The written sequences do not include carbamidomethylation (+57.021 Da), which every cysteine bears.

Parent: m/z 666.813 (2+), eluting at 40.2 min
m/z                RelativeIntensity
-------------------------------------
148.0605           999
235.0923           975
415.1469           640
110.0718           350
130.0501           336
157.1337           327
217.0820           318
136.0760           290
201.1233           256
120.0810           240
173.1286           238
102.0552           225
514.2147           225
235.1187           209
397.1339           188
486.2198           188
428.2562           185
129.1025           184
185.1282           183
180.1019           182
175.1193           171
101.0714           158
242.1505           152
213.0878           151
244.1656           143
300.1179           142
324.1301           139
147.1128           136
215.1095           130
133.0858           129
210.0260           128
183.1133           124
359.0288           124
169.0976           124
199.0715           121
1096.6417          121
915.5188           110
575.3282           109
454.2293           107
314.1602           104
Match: AIGTEPDSDVLSE
Confidence in the match: moderate
Neutral mass: 1331.611 Da
Peak labels: 102.0552 (imm E), 130.0501 (y1-H2O), 148.0605 (y1), 157.1337 (a2), 185.1282 (b2), 217.0820 (y2-H2O), 235.0923 (y2), 242.1505 (b3), 300.1179 (int(PDS)), 415.1469 (int(PDSD)), 454.2293 (b5-H2O), 514.2147 (int(PDSDV))

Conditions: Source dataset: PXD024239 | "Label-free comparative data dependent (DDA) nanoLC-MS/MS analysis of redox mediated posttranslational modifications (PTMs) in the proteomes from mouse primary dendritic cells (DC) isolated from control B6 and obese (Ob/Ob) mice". This one is from Mus musculus. Peptides were generated by digestion with trypsin. Instrument of acquisition: Q Exactive HF.